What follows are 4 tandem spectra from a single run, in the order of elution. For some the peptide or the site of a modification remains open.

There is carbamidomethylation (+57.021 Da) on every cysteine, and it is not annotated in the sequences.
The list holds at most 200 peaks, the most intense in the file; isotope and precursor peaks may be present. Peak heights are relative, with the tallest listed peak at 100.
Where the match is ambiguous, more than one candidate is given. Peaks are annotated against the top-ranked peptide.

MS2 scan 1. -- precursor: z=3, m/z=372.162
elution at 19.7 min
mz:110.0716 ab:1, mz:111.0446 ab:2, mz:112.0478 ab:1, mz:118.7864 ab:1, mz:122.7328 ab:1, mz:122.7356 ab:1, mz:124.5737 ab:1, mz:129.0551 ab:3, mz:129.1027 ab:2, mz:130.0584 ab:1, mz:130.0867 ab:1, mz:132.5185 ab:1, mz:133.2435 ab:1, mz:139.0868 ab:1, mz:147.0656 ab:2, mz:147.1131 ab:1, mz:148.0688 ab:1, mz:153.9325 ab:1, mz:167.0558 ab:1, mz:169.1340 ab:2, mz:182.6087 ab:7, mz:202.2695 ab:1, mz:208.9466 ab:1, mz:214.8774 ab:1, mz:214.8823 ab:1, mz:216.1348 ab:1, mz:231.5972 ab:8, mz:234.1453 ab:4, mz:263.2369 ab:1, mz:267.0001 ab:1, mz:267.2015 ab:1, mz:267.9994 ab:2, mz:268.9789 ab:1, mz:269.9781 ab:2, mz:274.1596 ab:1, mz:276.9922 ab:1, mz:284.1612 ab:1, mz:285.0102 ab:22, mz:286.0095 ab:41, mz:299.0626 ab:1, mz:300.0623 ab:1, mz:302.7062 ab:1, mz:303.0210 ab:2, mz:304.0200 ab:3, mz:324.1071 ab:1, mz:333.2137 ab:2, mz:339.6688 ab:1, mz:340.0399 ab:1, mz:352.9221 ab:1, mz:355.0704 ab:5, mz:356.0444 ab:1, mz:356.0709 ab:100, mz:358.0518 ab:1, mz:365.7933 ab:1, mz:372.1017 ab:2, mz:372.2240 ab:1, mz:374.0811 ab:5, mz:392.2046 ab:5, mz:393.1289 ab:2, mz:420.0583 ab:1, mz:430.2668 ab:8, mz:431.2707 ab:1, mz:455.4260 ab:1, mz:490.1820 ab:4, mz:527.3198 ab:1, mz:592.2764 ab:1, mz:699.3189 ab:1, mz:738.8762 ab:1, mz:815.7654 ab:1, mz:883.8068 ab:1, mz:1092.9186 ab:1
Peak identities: [(147.1131, "y(1) +K"), (234.1453, "y(2) +S"), (333.2137, "y(3) +V"), (430.2668, "y(4) +P"), (527.3198, "y(5) +P"), (324.1071, "b(2) +S(+79.97)R"), (129.1027, "y(1)-H2O"), (130.0867, "y(1)-NH3"), (216.1348, "y(2)-H2O"), (393.1289, "b(3)-H3PO4"), (490.1820, "b(4)-H3PO4"), (431.2707, "y(4)+i")]
First choice: S(+79.97)RS(+79.97)PPPVSK
P(correct): 90%
PTMs: phosphorylation on S1 and phosphorylation on S3
Molecular formula: C41H73N13O19P2
Matched intensity: 10%
Bond coverage: 6 of 8
Source protein: Serine/arginine-rich splicing factor 2 (SRSF2, Q01130)
Residues: 189-197
Protein's organism: Homo sapiens

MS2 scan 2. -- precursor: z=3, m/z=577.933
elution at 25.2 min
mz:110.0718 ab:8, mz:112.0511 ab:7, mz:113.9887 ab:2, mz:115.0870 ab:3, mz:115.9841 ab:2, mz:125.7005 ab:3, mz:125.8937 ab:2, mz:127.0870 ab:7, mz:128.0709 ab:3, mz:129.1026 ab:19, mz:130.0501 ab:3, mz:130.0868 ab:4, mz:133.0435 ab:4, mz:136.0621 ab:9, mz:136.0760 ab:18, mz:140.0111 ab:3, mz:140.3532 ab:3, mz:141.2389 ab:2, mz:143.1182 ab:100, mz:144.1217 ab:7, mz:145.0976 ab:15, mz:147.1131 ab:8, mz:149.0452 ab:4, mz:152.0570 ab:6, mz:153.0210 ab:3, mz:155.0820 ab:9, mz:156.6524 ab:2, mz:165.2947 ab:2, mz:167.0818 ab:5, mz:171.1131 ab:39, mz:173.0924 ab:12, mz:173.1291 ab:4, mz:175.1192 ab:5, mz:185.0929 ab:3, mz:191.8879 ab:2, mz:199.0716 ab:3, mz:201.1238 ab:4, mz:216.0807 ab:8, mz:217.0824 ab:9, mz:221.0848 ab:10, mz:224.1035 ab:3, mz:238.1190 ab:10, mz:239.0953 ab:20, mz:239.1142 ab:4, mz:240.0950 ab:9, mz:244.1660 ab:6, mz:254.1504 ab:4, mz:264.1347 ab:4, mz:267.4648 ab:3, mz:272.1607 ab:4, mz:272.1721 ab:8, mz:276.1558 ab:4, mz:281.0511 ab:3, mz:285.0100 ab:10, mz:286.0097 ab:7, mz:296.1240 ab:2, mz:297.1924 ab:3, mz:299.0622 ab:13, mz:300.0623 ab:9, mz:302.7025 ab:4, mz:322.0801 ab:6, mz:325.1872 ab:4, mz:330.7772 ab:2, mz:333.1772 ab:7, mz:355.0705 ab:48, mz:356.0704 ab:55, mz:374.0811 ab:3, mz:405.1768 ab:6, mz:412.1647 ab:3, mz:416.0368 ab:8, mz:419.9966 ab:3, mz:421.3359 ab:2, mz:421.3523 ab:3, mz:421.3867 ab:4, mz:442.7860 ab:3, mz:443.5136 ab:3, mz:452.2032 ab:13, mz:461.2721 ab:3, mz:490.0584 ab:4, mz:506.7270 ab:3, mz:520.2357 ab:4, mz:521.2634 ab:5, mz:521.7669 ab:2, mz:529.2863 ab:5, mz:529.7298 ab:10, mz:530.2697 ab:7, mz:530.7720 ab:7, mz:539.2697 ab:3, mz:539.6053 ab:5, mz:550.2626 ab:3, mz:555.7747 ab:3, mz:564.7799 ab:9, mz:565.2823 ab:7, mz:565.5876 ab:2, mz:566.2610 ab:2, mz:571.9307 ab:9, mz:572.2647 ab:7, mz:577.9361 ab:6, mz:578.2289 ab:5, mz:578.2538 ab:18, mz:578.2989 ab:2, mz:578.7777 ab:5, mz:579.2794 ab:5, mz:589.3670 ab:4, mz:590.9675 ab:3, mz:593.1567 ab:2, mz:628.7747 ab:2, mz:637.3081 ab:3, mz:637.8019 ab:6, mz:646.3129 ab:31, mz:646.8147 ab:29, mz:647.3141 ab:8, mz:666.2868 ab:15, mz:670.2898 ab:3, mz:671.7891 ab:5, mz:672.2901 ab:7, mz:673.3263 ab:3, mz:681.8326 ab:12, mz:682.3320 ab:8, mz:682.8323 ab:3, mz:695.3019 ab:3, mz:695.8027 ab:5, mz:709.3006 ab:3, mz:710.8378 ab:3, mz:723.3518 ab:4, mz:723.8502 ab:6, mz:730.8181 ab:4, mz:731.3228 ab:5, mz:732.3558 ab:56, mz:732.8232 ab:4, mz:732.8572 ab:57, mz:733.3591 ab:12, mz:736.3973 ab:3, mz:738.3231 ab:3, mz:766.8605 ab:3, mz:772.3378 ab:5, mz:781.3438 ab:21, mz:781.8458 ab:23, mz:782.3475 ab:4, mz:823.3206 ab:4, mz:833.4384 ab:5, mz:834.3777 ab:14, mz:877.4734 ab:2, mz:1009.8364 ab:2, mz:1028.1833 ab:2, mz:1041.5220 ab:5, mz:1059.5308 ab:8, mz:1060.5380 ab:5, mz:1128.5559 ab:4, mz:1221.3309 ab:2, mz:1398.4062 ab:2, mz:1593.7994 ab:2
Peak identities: [(147.1131, "y(1) +K"), (276.1558, "y(2) +E"), (333.1772, "y(3) +G"), (461.2721, "y(4) +K"), (589.3670, "y(5) +K"), (833.4384, "y(7) +DE"), (1059.5308, "y(9) +PE"), (530.2697, "y(9)(2+)"), (695.3019, "y(11)(2+) +YS(+79.97)"), (730.8181, "y(12)(2+) +A"), (781.3438, "y(13)(2+) +T"), (171.1131, "b(2) +AV"), (272.1607, "b(3) +T"), (129.1026, "y(1)-H2O"), (130.0868, "y(1)-NH3"), (1041.5220, "y(9)-H2O"), (521.2634, "y(9)-H2O(2+)"), (1128.5559, "y(10)-H3PO4"), (564.7799, "y(10)-H3PO4(2+)"), (646.3129, "y(11)-H3PO4(2+)"), (681.8326, "y(12)-H3PO4(2+)"), (732.3558, "y(13)-H3PO4(2+)"), (772.3378, "y(13)-H2O(2+)"), (254.1504, "b(3)-H2O"), (325.1872, "b(4)-H2O"), (143.1182, "a(2)"), (244.1660, "a(3)"), (571.9307, "precursor-H2O(3+)"), (577.9361, "precursor(3+)"), (136.0760, "immonium Y"), (144.1217, "a(2)+i"), (521.7669, "y(9)-H2O(2+)+i"), (530.7720, "y(9)(2+)+i"), (565.2823, "y(10)-H3PO4(2+)+i"), (572.2647, "precursor-H2O(3+)+i"), (646.8147, "y(11)-H3PO4(2+)+i"), (647.3141, "y(11)-H3PO4(2+)+2i"), (682.3320, "y(12)-H3PO4(2+)+i"), (682.8323, "y(12)-H3PO4(2+)+2i"), (695.8027, "y(11)(2+)+i"), (731.3228, "y(12)(2+)+i"), (732.8572, "y(13)-H3PO4(2+)+i"), (733.3591, "y(13)-H3PO4(2+)+2i"), (781.8458, "y(13)(2+)+i"), (782.3475, "y(13)(2+)+2i"), (1060.5380, "y(9)+i")]
First choice: AVTAYS(+79.97)PEDEKKGEK
P(correct): 99%
PTMs: phosphorylation on S6
Molecular formula: C71H115N18O30P
Matched intensity: 49%
Bond coverage: 10 of 14
Source protein: Uncharacterized protein KIAA0513 (KIAA0513, O60268)
Residues: 274-288
Protein's organism: Homo sapiens

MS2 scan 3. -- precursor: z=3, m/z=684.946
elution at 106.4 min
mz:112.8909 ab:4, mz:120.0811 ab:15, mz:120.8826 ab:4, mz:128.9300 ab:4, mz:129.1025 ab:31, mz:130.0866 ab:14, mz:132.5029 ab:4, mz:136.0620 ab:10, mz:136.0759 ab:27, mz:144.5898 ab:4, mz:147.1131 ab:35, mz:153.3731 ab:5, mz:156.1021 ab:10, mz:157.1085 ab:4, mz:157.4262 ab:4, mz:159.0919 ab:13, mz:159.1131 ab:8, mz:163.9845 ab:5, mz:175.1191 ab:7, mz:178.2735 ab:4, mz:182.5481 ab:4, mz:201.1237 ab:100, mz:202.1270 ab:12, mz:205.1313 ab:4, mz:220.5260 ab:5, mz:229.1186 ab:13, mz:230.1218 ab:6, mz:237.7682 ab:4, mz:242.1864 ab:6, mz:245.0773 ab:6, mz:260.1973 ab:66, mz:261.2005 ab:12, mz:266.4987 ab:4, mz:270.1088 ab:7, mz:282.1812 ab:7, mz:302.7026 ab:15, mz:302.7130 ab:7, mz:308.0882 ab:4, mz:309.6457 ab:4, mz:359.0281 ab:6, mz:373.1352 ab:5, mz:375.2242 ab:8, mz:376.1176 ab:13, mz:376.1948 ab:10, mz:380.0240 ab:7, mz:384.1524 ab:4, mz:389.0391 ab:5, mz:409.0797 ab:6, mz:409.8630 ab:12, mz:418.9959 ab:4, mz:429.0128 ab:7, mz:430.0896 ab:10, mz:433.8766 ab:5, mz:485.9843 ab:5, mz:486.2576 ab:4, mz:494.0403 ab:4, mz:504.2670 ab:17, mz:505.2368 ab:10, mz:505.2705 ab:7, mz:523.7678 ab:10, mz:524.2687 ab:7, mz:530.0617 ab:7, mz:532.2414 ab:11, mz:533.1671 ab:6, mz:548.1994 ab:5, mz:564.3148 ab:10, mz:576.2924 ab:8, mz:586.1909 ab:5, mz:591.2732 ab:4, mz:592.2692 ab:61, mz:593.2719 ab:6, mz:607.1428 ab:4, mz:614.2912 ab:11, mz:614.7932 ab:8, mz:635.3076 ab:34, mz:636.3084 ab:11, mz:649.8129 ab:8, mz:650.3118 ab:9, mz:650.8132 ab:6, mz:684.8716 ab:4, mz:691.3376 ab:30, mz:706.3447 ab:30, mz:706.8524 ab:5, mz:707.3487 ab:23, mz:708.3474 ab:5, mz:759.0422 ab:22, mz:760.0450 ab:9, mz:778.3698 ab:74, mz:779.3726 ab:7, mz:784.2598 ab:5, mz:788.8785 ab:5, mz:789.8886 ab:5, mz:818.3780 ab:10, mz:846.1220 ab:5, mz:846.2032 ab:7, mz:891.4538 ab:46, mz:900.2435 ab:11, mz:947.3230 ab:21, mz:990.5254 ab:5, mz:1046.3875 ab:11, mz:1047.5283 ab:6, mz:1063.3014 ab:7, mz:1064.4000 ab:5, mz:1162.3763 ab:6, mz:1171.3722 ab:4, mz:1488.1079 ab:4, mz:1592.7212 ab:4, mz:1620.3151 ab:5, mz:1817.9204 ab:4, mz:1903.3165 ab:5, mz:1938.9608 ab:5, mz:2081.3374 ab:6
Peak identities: [(175.1191, "y(1) +R"), (376.1948, "y(3) +NS"), (505.2368, "y(4) +E"), (592.2692, "y(5) +S"), (691.3376, "y(6) +V"), (778.3698, "y(7) +S"), (891.4538, "y(8) +L"), (990.5254, "y(9) +V"), (900.2435, "b(8)"), (1063.3014, "b(9) +Y"), (1162.3763, "b(10) +V"), (157.1085, "y(1)-H2O"), (373.1352, "b(4)-H3PO4"), (533.1671, "b(5)-H3PO4"), (1064.4000, "b(10)-H3PO4"), (270.1088, "int PGD"), (532.2414, "int PGDYV"), (136.0759, "immonium Y"), (593.2719, "y(5)+i"), (779.3726, "y(7)+i")]
First choice: DSST(+79.97)CPGDYVLSVSENSR
P(correct): 40%
Runners-up: DSS(+79.97)TCPGDYVLSVSENSR (30%); DS(+79.97)STCPGDYVLSVSENSR (30%)
The fragments leave the site open.
Source protein: Crk-like protein (CRKL, P46109)
Residues: 40-57
Protein's organism: Homo sapiens

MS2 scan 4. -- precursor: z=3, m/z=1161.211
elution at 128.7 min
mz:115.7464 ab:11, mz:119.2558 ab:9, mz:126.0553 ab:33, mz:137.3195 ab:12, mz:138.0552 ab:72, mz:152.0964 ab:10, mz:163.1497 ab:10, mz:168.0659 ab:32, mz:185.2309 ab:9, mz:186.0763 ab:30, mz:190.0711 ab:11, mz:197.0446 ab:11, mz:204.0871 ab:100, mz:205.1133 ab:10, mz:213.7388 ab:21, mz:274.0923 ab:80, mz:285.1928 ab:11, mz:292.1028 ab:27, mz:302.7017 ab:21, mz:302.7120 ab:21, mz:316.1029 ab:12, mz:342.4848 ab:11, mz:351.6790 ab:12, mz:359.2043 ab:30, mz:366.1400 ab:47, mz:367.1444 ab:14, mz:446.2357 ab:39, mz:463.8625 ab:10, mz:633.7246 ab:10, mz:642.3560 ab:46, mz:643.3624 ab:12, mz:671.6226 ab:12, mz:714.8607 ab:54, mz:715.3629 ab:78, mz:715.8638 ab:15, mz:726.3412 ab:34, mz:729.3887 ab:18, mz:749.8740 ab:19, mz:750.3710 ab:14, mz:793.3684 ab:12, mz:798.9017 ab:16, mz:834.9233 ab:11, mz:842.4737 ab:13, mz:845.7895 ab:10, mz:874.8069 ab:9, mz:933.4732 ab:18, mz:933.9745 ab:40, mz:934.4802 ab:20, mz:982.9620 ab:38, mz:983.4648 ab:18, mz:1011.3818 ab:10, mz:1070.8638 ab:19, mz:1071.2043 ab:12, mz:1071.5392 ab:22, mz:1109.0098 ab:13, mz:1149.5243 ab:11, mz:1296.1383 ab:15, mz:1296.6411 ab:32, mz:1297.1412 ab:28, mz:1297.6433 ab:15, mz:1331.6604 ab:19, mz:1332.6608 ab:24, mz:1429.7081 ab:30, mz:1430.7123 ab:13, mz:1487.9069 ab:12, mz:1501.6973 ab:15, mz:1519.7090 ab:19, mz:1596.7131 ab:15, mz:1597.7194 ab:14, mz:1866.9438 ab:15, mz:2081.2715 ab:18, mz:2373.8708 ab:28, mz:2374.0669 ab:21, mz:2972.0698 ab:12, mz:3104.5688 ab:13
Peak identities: [(359.2043, "y(3) +PSR"), (446.2357, "y(4) +S"), (642.3560, "y(6) +PV"), (729.3887, "y(7) +S"), (842.4737, "y(8) +I"), (1331.6604, "y(13)"), (714.8607, "y(14)(2+) +P"), (793.3684, "b(8)"), (798.9017, "y(16)-H3PO4(2+)"), (933.4732, "y(19)-H3PO4(2+)"), (1296.1383, "y(26)-H3PO4(2+)"), (643.3624, "y(6)+i"), (715.3629, "y(14)(2+)+i"), (715.8638, "y(14)(2+)+2i"), (1296.6411, "y(26)-H3PO4(2+)+i"), (1297.1412, "y(26)-H3PO4(2+)+2i"), (1297.6433, "y(26)-H3PO4(2+)+3i"), (1332.6608, "y(13)+i")]
First choice: SSPGLYTSPGQDSLQPTAVS(+79.97)PPYGGDISPVSPSR
P(correct): 90%
PTMs: phosphorylation on S20
Molecular formula: C148H230N39O56P
Matched intensity: 29%
Bond coverage: 8 of 33
Source protein: Synaptopodin (SYNPO, Q8N3V7)
Residues: 863-896
Protein's organism: Homo sapiens

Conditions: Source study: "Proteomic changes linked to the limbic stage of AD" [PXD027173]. The sample was sourced from Homo sapiens. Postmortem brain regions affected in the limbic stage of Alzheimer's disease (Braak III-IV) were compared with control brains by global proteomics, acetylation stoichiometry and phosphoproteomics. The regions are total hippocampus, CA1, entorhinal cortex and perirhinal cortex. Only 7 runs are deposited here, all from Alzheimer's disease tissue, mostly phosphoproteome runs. Cryostat sections lysed in SDS/DTT, alkylated, ethanol precipitated; lysines chemically acetylated with NAS-d3 for global/acetylome, or Fe(III)-IMAC phosphopeptide enrichment; tryptic digestion; nanoLC C18 on Q Exactive HF-X, top20 or top15 DDA. Enzyme used for proteolysis: trypsin. Fragmentation used: HCD.